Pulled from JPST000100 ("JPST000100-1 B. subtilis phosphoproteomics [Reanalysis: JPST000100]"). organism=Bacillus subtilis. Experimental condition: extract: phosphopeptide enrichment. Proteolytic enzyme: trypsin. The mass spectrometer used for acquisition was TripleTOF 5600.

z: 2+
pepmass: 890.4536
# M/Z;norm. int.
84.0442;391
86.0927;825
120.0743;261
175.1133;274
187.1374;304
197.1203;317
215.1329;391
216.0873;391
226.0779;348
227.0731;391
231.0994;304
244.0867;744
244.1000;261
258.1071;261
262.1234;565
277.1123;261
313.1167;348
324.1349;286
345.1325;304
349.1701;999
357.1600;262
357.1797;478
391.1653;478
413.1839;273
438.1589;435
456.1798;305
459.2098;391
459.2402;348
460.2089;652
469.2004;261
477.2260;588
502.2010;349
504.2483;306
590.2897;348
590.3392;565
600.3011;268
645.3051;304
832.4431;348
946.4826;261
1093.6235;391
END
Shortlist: {"ITTNEQFNELIQSDK": "very likely"}
Calculated monoisotopic mass: 1778.8687 Da
Error: +13.5 ppm
Explained intensity: 20%
Bond coverage: 4 of 14
Species: Bacillus subtilis
Neutral mass: 1778.893 Da
What each peak is:
  349.17 y3
  477.23 y4
  832.44 y7
  946.48 y8
  460.21 y4-NH3
  84.04 imm. E-H2O